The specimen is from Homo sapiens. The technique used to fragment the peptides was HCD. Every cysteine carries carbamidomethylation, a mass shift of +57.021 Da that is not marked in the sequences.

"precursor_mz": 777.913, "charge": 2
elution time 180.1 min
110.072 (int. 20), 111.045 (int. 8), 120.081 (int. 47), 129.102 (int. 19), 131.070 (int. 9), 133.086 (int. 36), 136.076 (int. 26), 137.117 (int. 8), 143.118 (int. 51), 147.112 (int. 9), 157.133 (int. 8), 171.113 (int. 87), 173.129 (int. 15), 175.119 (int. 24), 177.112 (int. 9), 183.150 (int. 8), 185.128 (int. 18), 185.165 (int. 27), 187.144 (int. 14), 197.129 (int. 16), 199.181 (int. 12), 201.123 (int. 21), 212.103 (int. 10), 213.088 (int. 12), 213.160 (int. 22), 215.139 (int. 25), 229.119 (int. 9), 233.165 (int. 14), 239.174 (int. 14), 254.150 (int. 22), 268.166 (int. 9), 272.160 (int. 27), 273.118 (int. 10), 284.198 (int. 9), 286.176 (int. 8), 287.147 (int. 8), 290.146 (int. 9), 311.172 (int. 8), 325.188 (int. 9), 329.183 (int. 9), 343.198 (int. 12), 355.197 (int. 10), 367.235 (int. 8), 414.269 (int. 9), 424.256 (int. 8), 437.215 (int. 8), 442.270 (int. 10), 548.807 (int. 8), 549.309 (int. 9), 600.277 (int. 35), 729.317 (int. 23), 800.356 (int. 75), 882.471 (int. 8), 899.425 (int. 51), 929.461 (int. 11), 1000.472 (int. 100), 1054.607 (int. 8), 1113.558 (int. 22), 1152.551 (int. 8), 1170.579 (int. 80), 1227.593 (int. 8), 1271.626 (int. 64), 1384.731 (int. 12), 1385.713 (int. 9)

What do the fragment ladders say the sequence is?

Precursor m/z = 777.913, charge = 2+, neutral mass = 1553.811 Da.

Start at 19.018 (water plus a proton) and follow the y series from the C-terminus:
y2 290.146: +271.128 = a gap that could be D + R
y3 437.215: +147.069 = F
y4 600.277: +163.062 = Y
y5 729.317: +129.040 = E
y6 800.356: +71.039 = A
y7 899.425: +99.069 = V
y8 1000.472: +101.047 = T
y9 1113.558: +113.086 = L/I
y10 1170.579: +57.021 = G
y11 1271.626: +101.047 = T
Beyond the last y ion, up to the whole peptide (MH+): 283.19 = an unresolved gap

Start at 1.007 (a proton) and follow the b series from the N-terminus:
b2 171.113: +170.106 = a gap that could be A + V, or G + L/I
b3 284.198: +113.085 = L/I
b5 442.270: +158.072 = a gap that could be A + S, or G + T

From these steps alone: <170.106>LTGLTVAEYF<271.128>. Mass does not tell L from I, so L stands for either.

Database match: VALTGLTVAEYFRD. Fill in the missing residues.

- VA: calculated 170.106, observed 170.106
- RD: calculated 271.128, observed 271.128
Calculated mass 1553.809 Da; observed 1553.811 Da.

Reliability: 0.99
Peak identities: {"y_2": 290.146, "y_3": 437.215, "y_4": 600.277, "y_5": 729.317, "y_6": 800.356, "y_7": 899.425, "y_8": 1000.472, "y_9": 1113.558, "y_10": 1170.579, "y_11": 1271.626, "b_2": 171.113, "b_3": 284.198, "b_5": 442.270, "y_2-NH3": 273.118, "b_4-H2O": 367.235, "b_5-H2O": 424.256, "a_2": 143.118, "a_5": 414.269, "int. AL-CO": 157.133, "int. TV-CO": 173.129, "int. AL": 185.128, "int. LT-CO": 187.144, "int. LT-H2O": 197.129, "int. TV": 201.123, "int. LT": 215.139, "int. LTG-H2O": 254.150, "int. ALT-H2O": 268.166, "int. LTG": 272.160, "int. ALT": 286.176, "int. ALTG": 343.198, "imm. F": 120.081, "imm. Y": 136.076}